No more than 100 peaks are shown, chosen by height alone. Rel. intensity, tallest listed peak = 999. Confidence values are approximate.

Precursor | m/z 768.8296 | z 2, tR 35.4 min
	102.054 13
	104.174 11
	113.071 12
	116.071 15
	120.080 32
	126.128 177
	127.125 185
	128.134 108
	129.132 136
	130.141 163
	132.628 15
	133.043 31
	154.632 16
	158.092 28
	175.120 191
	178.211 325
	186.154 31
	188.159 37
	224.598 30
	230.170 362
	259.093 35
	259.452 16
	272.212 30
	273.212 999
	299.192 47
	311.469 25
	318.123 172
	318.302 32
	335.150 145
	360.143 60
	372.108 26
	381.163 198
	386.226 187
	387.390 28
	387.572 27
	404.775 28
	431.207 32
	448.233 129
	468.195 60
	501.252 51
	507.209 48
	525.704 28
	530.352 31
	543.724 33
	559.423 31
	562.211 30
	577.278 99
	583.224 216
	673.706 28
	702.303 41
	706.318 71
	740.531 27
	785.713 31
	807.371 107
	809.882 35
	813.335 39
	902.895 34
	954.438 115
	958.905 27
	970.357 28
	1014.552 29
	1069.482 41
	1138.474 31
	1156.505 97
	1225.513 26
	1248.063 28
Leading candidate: (tmt)-C(triox)SDFTEEIC(cam)R, fairly high
Share of listed intensity explained: 55% | Backbone bonds with an ion: 9 of 9 | Source protein: Isocitrate dehydrogenase [NAD] subunit alpha, mitochondrial (Idh3a, Q9D6R2) | Organism: Mus musculus
Annotated peaks:
102.054  E immonium
120.080  F immonium
126.128  reporter
127.125  reporter
128.134  reporter
129.132  reporter
130.141  reporter
133.043  C(cam) immonium
158.092  y1-NH3
175.120  y1
230.170  cleaved tag
318.123  y2-NH3
335.150  y2
360.143  int TEE
381.163  b1
431.207  y3-NH3
448.233  y3
468.195  b2
507.209  int FTEE
577.278  y4
583.224  b3
706.318  y5
807.371  y6
813.335  b5-H2O
954.438  y7
1069.482  y8
1138.474  y9-H2O
1156.505  y9

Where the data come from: Organism(s): Mus musculus. The study asks what unique and redundant roles obscurin and its homolog Obsl1 play in skeletal muscle, using obscurin knockout, muscle-specific Obsl1 knockout and double knockout mice. Tibialis anterior and soleus muscle proteomes were compared between control and knockout genotypes using isobaric labelling with all genotypes multiplexed in one set per muscle. Experimental condition: run type: fraction series; material: tibialis anterior muscle. The protease used was trypsin. Recorded with HCD fragmentation (instrument: LTQ Orbitrap Elite).